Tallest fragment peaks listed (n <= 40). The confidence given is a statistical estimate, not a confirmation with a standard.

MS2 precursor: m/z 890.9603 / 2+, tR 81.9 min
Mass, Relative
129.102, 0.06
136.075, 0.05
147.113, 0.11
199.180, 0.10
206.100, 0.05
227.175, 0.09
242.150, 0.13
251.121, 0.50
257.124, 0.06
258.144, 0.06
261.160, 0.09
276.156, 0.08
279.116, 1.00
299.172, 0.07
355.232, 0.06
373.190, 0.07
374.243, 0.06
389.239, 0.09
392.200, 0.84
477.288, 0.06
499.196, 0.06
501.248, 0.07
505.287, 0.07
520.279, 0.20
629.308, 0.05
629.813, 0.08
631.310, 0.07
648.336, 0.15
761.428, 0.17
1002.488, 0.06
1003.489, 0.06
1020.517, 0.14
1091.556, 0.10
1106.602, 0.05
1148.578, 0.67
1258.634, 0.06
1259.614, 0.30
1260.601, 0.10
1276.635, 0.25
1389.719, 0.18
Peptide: MFLLQGAQMLQMLEK
Assignment confidence: 0.99
Lower-ranked matches: -
Mods: none
Chemical formula: C79H133N19O21S3
Error: -1.4 ppm
Observed mass: 1779.906 Da
Order not fixed by the main ion series: M1-F2, A7-M9
Identified fragments: {"y(1)-H2O": 129.102, "y(1)": 147.113, "int. LL-CO": 199.180, "int. LL": 227.175, "int. LQ": 242.150, "a(2)": 251.121, "int. QGA": 257.124, "y(2)-H2O": 258.144, "int. FL": 261.160, "y(2)": 276.156, "b(2)": 279.116, "int. LQG": 299.172, "int. LLQ": 355.232, "int. QML": 373.190, "int. FLL": 374.243, "y(3)": 389.239, "b(3)": 392.200, "a(4)": 477.288, "int. QMLQ": 501.248, "b(4)": 505.287, "y(4)": 520.279, "y(11)-H2O²⁺": 629.813, "y(5)-NH3": 631.310, "y(5)": 648.336, "y(6)": 761.428, "b(9)-H2O": 1002.488, "b(9)-H2O+i": 1003.489, "y(9)": 1091.556, "y(10)": 1148.578, "y(11)-H2O": 1258.634, "y(11)-NH3": 1259.614, "y(11)": 1276.635, "y(12)": 1389.719}

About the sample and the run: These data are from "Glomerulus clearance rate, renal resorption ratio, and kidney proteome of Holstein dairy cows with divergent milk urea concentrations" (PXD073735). Sample source (organism): Bos taurus. Experimental condition: strain: German Holstein; material: kidney cortex and medulla; medium: total mixed ration, 15% crude protein. Proteolysis: trypsin. Mass spectrometer: Q Exactive HF.